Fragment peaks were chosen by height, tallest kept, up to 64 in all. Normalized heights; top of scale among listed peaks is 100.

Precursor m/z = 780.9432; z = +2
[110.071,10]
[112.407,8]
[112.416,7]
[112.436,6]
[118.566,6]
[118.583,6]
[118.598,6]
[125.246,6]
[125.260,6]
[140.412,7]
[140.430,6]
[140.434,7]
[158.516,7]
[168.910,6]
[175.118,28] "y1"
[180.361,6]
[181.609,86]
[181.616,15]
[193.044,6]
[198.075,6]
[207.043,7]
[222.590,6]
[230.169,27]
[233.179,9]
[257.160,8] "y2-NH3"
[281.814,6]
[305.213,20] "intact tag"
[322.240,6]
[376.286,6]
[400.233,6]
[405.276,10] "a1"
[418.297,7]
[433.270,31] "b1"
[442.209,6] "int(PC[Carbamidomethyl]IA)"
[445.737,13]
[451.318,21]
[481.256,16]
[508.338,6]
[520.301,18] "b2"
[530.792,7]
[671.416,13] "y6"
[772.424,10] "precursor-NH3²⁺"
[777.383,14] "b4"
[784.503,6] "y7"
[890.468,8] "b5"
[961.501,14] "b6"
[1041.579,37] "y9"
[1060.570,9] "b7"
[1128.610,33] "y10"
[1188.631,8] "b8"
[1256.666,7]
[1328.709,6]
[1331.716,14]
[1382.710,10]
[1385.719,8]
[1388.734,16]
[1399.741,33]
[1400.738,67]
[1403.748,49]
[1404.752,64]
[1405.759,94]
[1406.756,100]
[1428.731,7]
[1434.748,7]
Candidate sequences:
1. [TMTpro]-QSPC[Carbamidomethyl]IAVQVVR - 0.99
Chemical formula: C61[13C]7H118N18[15N]2O19S
Calculated mass: 1559.8778 Da
Backbone bonds with an ion: 8 of 10
Species: Homo sapiens

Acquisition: In terms of species, the sample is from Homo sapiens. Sample conditions: material: Merkel cell carcinoma cells. The proteins had been digested by trypsin. Instrument: Orbitrap Eclipse; fragmentation: HCD.